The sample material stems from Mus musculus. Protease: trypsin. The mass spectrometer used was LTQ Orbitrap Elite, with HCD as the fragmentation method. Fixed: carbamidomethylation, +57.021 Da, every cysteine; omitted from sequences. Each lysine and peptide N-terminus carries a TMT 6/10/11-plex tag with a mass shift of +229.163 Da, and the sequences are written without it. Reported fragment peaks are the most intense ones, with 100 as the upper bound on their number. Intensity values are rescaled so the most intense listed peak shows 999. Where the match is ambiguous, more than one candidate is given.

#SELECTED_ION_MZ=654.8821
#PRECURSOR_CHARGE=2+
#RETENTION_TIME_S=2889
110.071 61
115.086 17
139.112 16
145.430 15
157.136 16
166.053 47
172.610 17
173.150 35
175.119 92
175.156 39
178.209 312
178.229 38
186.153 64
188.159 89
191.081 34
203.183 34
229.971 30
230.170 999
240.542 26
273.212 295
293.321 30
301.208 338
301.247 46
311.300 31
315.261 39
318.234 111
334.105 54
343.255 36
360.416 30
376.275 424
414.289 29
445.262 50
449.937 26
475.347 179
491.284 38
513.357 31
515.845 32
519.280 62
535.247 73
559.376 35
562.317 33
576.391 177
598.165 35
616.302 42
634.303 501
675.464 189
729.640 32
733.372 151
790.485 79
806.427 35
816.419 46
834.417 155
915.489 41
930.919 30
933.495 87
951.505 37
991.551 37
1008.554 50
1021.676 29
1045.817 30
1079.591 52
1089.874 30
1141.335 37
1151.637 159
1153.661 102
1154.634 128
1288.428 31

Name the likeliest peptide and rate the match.
AW(+31.99)DVTVK [90%]

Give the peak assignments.
230.170 = cleaved tag, 634.303 = b3, 376.275 = y1, 301.208 = b1, 273.212 = a1, 675.464 = y4, 475.347 = y2, 576.391 = y3, 834.417 = b5, 733.372 = b4, 933.495 = b6, 790.485 = y5, 519.280 = b2, 334.105 = internal W(+31.99)D, 1008.554 = y6, 816.419 = b5-H2O, 616.302 = b3-H2O, 915.489 = b6-H2O, 491.284 = a2, 806.427 = a5